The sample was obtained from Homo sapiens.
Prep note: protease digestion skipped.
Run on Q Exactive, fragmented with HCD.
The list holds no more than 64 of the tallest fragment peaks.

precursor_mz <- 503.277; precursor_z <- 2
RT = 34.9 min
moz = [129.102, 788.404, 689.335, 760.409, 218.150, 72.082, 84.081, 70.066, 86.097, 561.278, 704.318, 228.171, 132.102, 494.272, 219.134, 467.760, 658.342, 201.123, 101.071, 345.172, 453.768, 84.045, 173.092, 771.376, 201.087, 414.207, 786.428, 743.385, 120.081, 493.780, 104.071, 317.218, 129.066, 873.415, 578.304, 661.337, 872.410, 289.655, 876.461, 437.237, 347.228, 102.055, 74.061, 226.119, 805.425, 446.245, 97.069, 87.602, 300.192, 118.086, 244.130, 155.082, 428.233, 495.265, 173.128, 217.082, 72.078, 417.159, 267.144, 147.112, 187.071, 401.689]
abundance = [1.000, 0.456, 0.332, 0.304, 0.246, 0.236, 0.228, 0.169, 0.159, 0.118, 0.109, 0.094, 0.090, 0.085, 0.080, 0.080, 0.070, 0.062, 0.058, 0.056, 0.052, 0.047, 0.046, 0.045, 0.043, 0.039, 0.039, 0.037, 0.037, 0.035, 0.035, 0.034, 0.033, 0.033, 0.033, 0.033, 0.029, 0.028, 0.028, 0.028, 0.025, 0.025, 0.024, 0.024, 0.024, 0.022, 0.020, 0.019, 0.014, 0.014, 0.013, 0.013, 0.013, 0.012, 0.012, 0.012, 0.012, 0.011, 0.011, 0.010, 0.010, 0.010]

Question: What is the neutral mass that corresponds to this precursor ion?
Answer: The expression (m/z − 1.00728) × 2 evaluates to 1004.539 Da.

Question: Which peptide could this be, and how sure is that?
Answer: REAGFQVKA
Match confidence: almost certain

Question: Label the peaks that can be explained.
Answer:
| m/z | ion |
|---|---|
| 72.082 | immonium V |
| 84.045 | immonium E-H2O |
| 84.081 | immonium K-NH3 |
| 101.071 | immonium Q |
| 102.055 | immonium E |
| 120.081 | immonium F |
| 201.123 | y2-NH3 |
| 218.150 | y2 |
| 300.192 | y3-NH3 |
| 317.218 | y3 |
| 345.172 | b6²⁺ |
| 414.207 | b4 |
| 494.272 | p-H2O²⁺ |
| 561.278 | b5 |
| 661.337 | a6 |
| 689.335 | b6 |
| 760.409 | a7 |
| 771.376 | b7-NH3 |
| 788.404 | b7 |

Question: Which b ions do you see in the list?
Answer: b4, b5, b6 and b7.